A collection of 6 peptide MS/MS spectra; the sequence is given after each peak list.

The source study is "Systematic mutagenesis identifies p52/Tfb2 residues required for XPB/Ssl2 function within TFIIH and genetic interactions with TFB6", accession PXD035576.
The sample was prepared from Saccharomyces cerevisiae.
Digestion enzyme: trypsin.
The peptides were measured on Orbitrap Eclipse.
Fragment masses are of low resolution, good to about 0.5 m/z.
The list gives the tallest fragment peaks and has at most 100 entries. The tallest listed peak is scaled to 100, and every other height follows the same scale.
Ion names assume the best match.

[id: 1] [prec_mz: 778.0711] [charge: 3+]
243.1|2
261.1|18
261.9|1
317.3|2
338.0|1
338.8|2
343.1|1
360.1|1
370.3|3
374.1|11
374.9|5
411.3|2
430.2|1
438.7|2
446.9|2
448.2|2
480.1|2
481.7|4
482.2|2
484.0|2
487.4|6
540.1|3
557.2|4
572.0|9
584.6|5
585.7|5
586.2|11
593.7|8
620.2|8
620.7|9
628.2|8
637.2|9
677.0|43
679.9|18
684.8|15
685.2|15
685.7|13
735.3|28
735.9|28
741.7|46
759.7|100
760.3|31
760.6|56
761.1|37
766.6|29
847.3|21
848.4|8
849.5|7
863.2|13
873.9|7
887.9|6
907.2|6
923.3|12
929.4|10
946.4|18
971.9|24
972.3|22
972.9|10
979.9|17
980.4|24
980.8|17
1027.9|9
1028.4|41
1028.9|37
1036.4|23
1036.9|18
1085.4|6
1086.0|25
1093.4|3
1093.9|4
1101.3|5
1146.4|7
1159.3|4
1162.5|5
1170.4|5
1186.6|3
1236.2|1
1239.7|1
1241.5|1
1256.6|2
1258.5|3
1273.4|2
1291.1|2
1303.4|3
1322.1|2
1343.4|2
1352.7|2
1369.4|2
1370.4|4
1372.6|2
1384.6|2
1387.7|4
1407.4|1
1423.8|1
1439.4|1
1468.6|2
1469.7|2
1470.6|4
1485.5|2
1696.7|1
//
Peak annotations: y2 +NK (261.1), y3 +I (374.1), y4 +L (487.4), y7 +M[Oxidation]DN (863.2), y8(2+) +V (481.7), y10 +SL (1162.5), y13(2+) +QQL (766.6), b5 (557.2), b8 +MLQ (929.4), b10 +QL (1170.4), b10(2+) (586.2), b13 +SLV (1469.7), b13(2+) (735.9), b16(2+) +M[Oxidation]DN (923.3), b17(2+) +L (980.4), b18(2+) +I (1036.4), b11-18(2+) (620.2), b12-18 (1352.7), b12-18(2+) (677.0)
Assignment: VSNQQMLQQLSLVM[Oxidation]DNLINK (confidence 85%)
Bond coverage: 9 of 19
Measured neutral mass: 2331.191 Da

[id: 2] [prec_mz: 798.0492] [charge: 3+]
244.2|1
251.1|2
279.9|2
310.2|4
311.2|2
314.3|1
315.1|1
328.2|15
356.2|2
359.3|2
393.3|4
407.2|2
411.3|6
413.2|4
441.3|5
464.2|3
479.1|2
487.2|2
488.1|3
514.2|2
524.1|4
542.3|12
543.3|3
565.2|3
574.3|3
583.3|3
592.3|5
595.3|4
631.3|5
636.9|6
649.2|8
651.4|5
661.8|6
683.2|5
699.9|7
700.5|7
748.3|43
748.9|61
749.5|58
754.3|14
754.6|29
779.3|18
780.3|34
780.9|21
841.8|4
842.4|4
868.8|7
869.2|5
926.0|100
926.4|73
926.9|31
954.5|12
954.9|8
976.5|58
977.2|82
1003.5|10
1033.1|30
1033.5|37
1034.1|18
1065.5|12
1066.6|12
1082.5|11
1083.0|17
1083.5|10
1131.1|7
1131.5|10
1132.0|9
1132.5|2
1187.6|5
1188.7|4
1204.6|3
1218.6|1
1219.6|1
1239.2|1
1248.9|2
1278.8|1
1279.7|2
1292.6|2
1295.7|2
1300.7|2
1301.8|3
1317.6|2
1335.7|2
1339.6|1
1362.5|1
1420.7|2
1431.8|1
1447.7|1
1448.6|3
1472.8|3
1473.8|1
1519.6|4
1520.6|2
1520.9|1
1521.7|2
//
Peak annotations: y4 (464.2), y5 +T (565.2), y11 (1204.6), y12 +M (1335.7), y14 +PS (1519.6), y15(2+) +Y (841.8), y17(2+) +PA (926.0), y18(2+) +T (976.5), y19(2+) +I (1033.1), y20(2+) +V (1082.5), y21(2+) +P (1131.5), y21(3+) (754.6), b3 +MPV (328.2), b4 +I (441.3), b5 +T (542.3), y11-17 (1187.6), b3-18 (310.2), a4 (413.2), b5 13C (543.3), y14 13C (1520.6)
Assignment: MPVITPAYPSMCATHNITESTK (confidence 90%)
Measured neutral mass: 2391.126 Da

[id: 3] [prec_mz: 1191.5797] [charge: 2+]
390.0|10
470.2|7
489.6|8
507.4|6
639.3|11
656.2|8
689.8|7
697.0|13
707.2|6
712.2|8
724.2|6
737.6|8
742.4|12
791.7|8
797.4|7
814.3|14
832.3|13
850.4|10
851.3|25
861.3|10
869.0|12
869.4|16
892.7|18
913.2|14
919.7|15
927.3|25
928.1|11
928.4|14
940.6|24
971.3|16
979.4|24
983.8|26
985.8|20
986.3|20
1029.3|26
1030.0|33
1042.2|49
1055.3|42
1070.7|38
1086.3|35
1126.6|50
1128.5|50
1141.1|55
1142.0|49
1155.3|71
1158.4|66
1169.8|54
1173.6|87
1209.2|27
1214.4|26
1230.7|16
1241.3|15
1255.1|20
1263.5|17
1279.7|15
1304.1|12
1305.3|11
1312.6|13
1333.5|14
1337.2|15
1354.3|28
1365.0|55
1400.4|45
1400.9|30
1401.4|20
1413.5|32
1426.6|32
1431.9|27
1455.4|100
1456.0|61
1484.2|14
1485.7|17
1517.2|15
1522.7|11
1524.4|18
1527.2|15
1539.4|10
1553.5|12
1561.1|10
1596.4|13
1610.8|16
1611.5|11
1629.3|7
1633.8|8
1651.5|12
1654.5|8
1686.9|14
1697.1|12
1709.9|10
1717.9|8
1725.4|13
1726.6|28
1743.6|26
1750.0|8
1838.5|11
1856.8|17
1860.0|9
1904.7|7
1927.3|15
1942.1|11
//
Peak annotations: y5 (742.4), y7 +GQ (927.3), y8 +D (1042.2), y10 +TA (1214.4), y12 +GE (1400.4), y15 +DDL (1743.6), y16 +L (1856.8), b6 (639.3), b8 +DD (869.4), b14 (1455.4), y5-18 (724.2), y15-17 (1726.6), b8-18 (851.3), y7 13C (928.1)
Assignment: LLLSVLDDLGETADGQYDWMK (confidence 90%)
Bond coverage: 8 of 20
Measured neutral mass: 2381.145 Da

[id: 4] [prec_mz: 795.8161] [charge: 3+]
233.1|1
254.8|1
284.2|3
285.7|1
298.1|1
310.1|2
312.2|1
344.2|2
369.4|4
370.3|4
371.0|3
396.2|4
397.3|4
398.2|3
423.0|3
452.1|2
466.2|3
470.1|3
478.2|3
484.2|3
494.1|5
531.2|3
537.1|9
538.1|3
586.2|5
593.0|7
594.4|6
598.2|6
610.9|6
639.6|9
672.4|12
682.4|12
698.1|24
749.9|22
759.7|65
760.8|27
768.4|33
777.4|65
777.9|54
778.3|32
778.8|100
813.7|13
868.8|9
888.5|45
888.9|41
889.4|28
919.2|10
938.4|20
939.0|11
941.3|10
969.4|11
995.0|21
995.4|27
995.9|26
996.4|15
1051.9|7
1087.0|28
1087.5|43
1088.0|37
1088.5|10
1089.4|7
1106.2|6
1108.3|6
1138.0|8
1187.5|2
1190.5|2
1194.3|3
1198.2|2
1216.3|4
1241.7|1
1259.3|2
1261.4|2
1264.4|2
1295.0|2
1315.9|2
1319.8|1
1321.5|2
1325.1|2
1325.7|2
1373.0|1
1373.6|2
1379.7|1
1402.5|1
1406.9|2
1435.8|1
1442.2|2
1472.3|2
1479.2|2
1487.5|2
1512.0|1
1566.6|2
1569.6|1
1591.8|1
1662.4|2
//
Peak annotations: y16(2+) (888.5), y17(2+) +V (938.4), y18(2+) +N (995.4), y19(2+) +L (1051.9), y20(2+) +A (1087.5), b3 +LVA (284.2), b4 +L (397.3), a4 (369.4)
Assignment: LVALNVPMFVALYIIVLSGKPK (confidence 90%)
Bond coverage: 5 of 21
Measured neutral mass: 2384.426 Da

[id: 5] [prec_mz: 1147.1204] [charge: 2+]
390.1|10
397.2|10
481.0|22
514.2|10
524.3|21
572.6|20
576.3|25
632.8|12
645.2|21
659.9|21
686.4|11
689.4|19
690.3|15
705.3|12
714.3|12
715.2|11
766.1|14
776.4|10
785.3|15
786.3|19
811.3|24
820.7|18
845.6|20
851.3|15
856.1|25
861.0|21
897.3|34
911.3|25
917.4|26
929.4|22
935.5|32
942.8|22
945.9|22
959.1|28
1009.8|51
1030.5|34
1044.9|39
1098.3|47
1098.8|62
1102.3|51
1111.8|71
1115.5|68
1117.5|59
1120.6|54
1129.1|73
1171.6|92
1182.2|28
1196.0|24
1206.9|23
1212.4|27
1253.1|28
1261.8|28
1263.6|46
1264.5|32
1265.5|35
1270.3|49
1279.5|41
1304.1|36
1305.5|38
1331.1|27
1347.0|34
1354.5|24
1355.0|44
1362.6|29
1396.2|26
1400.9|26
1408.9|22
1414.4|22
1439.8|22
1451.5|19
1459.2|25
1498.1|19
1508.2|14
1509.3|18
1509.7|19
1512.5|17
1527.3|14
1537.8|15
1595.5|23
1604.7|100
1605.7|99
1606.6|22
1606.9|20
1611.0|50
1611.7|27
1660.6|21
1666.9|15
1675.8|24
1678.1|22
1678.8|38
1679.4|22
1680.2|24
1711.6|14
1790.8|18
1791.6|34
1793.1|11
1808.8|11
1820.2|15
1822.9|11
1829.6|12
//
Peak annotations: y6 (714.3), y7 +A (785.3), y8 +A (856.1), y11 +FFI (1263.6), y14 +PLM (1604.7), y15 +A (1675.8), y16 +D (1790.8), b3 +YIL (390.1), b6 +LDA (689.4), b7 +P (786.3), b9 +LM (1030.5), y11 13C (1264.5), y14 13C (1605.7)
Assignment: YILLDAPLMFFIAAAVYSFK (confidence 90%)
Bond coverage: 9 of 19
Measured neutral mass: 2292.226 Da

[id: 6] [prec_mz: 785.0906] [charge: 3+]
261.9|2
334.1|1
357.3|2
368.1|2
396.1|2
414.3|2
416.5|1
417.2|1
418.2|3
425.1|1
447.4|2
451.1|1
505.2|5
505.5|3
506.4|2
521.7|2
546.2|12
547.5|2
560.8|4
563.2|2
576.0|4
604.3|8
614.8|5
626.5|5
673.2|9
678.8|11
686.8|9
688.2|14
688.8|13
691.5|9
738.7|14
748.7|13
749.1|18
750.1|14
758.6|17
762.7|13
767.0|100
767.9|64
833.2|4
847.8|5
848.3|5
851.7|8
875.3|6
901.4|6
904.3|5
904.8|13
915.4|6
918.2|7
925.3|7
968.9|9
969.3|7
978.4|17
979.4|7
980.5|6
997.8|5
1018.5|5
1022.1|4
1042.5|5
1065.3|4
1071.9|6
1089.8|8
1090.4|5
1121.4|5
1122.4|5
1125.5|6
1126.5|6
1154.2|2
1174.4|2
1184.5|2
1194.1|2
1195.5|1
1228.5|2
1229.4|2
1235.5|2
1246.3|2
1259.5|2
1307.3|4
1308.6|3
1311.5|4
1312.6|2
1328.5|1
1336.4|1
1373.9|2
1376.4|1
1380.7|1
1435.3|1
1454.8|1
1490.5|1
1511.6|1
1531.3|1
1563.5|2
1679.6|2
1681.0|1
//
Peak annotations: y4 (546.2), y6 +VL (758.6), y8 +GY (978.4), y9 +F (1125.5), y9(2+) (563.2), y10 +W (1311.5), b9 (1042.5), b9(2+) (521.7), b10(2+) +W (614.8), b11(2+) +F (688.2), b15(2+) (904.8), b16(2+) +E (968.9), b18(2+) +EL (1090.4), y8 13C (979.4), y10 13C (1312.6)
Assignment: KEPGYQLLLWFGYVLEELR (confidence 90%)
Bond coverage: 7 of 18
Measured neutral mass: 2352.250 Da